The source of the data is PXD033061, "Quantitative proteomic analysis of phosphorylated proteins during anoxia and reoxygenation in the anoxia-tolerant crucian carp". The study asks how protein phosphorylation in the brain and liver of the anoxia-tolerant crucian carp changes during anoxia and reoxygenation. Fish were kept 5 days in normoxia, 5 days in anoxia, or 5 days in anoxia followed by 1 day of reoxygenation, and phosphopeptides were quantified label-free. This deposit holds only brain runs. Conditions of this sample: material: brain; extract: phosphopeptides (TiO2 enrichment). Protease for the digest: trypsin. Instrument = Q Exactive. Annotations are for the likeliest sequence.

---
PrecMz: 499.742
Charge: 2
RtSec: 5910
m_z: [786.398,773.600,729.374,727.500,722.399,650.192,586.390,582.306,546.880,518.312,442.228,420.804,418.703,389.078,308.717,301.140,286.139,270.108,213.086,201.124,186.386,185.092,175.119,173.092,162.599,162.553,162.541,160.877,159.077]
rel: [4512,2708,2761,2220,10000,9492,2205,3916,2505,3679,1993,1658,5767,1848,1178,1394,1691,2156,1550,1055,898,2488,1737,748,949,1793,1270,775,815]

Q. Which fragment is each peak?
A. 175.119: y1; 582.306: y4; 729.374: y5; 786.398: y6; 442.228: y7^2; 213.086: b2; 270.108: b3; 722.399: y6-CH4SO; 185.092: a2

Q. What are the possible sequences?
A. DPGFFM(ox)LR
Conf.: 99%

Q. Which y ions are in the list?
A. y1, y4, y5, y6 and y7.

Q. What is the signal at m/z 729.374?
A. The peak at m/z 729.374 is y5: the last 5 residues (FFMLR), charge 1+.

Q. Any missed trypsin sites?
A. No, none.

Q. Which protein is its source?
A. mitogen-activated protein kinase kinase kinase (LOC113037674, A0A6P6IWA7, Carassius auratus), residues 1022 to 1029.